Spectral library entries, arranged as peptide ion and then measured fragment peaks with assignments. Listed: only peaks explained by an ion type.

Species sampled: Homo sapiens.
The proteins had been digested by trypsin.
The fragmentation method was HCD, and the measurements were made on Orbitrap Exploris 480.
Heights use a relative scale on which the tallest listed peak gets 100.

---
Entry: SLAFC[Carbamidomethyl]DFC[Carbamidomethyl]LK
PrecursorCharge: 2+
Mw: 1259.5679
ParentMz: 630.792
mz_array: [133.043, 147.113, 173.129, 185.129, 191.118, 201.124, 219.114, 246.127, 260.198, 272.162, 274.122, 276.066, 308.109, 379.145, 391.237, 419.230, 420.230, 421.683, 423.133, 494.173, 495.219, 567.297, 583.167, 682.327, 842.354, 989.423, 1060.462]
intensity_array: [8, 7, 100, 2, 15, 58, 5, 2, 5, 25, 2, 3, 4, 2, 2, 2, 12, 3, 7, 3, 4, 14, 4, 18, 48, 37, 43]
label: ["Imm-C(cam)", "y1", "a2", "LA internal", "AF-CO internal", "b2", "AF internal", "C[Carbamidomethyl]L-CO internal", "y2", "b3", "C[Carbamidomethyl]L internal", "C[Carbamidomethyl]D internal", "FC[Carbamidomethyl] internal", "AFC[Carbamidomethyl] internal", "a4", "b4", "y3", "y6(2+)", "FC[Carbamidomethyl]D internal", "AFC[Carbamidomethyl]D internal", "y7(2+)", "y4", "C[Carbamidomethyl]DFC[Carbamidomethyl] internal", "y5", "y6", "y7", "y8"]
Estimated probability: 99%